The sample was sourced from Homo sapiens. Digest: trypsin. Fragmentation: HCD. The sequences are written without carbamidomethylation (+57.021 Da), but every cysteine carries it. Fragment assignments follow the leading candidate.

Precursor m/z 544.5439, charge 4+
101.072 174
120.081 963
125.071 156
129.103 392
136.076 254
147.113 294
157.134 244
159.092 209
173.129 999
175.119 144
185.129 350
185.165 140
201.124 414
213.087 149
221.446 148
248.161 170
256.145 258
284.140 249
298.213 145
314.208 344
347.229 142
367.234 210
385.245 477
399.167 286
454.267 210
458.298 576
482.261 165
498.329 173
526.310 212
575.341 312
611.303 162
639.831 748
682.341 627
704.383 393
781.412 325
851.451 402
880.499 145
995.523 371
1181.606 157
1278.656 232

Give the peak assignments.
* 101.07 = imm. Q
* 129.10 = y1-H2O+
* 136.08 = imm. Y
* 147.11 = y1+
* 157.13 = internal-LA-CO
* 159.09 = imm. W
* 173.13 = a2+
* 185.13 = internal-LA
* 201.12 = b2+
* 248.16 = y2+
* 256.15 = internal-PW-CO
* 284.14 = internal-PW
* 298.21 = internal-ILA
* 314.21 = b3+
* 367.23 = b4-H2O+
* 385.25 = b4+
* 399.17 = internal-PWD
* 458.30 = y4+
* 498.33 = b5+
* 639.83 = y10++
* 880.50 = y7+
* 995.52 = y8+
* 1181.61 = y9+
* 1278.66 = y10+

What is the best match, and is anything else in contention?
SILALVDGQPWDMYKPLTK - 0.99

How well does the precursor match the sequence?
The mass error is +0.9 ppm, as the calculated m/z is 544.5434.

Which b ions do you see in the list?
b2, b3, b4 and b5.

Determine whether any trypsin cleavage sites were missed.
Zero.

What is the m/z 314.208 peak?
The identity of the m/z 314.208 peak is b3+: the first 3 residues (SIL), charge 1+.